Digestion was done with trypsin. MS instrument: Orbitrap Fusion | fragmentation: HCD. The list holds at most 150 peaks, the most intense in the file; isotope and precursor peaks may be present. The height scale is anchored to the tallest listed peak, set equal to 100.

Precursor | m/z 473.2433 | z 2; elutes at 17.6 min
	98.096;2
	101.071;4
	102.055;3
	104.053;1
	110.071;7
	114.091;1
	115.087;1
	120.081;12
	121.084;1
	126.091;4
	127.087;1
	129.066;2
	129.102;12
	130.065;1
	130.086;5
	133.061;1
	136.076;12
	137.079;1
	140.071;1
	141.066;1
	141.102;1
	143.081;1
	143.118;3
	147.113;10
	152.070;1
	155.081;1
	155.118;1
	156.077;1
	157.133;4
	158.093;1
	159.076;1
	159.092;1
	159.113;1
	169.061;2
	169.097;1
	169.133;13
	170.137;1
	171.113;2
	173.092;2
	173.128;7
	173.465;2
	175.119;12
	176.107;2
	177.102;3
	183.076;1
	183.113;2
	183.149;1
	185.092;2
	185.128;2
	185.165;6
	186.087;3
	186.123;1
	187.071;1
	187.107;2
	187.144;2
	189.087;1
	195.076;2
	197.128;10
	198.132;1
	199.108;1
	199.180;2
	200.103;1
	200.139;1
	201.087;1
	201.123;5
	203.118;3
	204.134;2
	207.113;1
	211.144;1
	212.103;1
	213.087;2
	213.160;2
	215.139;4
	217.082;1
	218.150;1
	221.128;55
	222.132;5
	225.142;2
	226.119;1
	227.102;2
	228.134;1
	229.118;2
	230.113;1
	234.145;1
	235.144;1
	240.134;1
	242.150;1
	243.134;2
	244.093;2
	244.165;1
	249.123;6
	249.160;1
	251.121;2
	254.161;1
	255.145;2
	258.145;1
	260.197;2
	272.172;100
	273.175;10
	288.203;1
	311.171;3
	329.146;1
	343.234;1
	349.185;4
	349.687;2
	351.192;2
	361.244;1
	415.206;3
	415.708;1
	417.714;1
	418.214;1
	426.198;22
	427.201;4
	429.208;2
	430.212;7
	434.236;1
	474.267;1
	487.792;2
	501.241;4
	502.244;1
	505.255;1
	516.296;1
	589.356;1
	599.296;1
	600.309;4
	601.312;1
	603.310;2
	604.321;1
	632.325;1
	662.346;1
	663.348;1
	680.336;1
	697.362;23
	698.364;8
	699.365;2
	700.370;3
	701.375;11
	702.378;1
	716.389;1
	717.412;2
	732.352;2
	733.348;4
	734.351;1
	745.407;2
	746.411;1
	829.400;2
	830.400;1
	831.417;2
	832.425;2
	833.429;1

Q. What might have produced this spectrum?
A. TFPVNDPR
P(correct): 0.90

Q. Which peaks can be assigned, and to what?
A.
ion	m/z
imm F	120.081
imm F isotope	121.084
y1-NH3+	158.093
internal PV-CO	169.133
internal PV-CO isotope	170.137
y1+	175.119
internal DP-CO	185.092
internal PV	197.128
internal PV isotope	198.132
internal DP	213.087
a2+	221.128
a2+ isotope	222.132
b2+	249.123
y4++	251.121
y2-H2O+	254.161
y2-NH3+	255.145
y2+	272.172
y2+ isotope	273.175
internal PVN	311.171
internal VND	329.146
y6++	349.185
y6++ isotope	349.687
internal PVND	426.198
internal PVND isotope	427.201
y4+	501.241
y4+ isotope	502.244
y5+	600.309
y5+ isotope	601.312
y6-NH3+	680.336
y6+	697.362
y6+ isotope	698.364
y6+ 2nd isotope	699.365